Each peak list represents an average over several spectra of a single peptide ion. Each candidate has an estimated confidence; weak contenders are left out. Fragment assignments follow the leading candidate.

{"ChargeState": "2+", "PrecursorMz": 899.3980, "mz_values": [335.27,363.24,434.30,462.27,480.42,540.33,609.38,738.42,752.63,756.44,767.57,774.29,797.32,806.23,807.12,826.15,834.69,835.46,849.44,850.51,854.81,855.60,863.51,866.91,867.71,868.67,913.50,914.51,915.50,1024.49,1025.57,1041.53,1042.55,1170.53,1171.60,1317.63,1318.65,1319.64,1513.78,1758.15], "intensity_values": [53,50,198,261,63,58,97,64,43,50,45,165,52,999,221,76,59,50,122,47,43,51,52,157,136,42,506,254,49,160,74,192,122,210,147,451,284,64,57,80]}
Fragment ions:
y4: 540.33
y7 +PEM(ox): 913.50
y8 +Q(deam): 1042.55
y9 +E: 1171.60
y10 +F: 1318.65
y13(2+) +PPV: 806.23
b5: 480.42
b7 +FE: 756.44
y8-H2O: 1024.49
y14-H2O(2+): 826.15
b4-H2O: 363.24
b5-H2O: 462.27
b6-H2O: 609.38
b7-H2O: 738.42
y7 13C: 914.51
y10 13C: 1319.64
Ranking:
1. EGPPVFEQ(deam)PEM(ox)TYEK | 99%
Modified residues: deamidation on Q8 and oxidation on M11
Share of listed intensity explained: 55%
Backbone bonds with an ion: 6 of 14
Protein match: Ribulose bisphosphate carboxylase/oxygenase activase, chloroplastic (RCA, P10896)
Residues: 378-392
Organism: Arabidopsis thaliana

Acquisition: Derived from Arabidopsis thaliana. Fragmentation | CID. Fragment masses are of low resolution, good to about 0.5 m/z.